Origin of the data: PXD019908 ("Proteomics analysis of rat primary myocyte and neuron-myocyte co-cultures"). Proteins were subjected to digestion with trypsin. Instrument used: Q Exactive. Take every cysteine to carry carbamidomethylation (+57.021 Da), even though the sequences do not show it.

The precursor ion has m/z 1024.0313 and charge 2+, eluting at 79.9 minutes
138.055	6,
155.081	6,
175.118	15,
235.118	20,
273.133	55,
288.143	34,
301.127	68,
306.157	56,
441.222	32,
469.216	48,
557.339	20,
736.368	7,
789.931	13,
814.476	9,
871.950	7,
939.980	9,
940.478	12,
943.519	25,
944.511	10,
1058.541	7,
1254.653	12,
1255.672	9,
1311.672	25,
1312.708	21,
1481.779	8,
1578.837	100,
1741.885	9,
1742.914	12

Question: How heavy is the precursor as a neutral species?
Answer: 2046.048 Da, found by subtracting 1.00728 from the m/z and multiplying the difference by 2.

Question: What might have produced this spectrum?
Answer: APHYPGIGPVDESGIPTAIR
Confidence in the match: secure, 99%

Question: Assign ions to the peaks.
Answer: {"y1": 175.118, "y5": 557.339, "y8": 814.476, "y9": 943.519, "y10": 1058.541, "y12": 1254.653, "y13": 1311.672, "y15": 1481.779, "y16": 1578.837, "y16^2+": 789.931, "y17": 1741.885, "y18^2+": 939.980, "b3": 306.157, "b4": 469.216, "b7": 736.368, "b3-H2O": 288.143, "a4": 441.222, "int PG": 155.081, "int PH": 235.118, "int HY-CO": 273.133, "int HY": 301.127, "y18^2+ 13C": 940.478}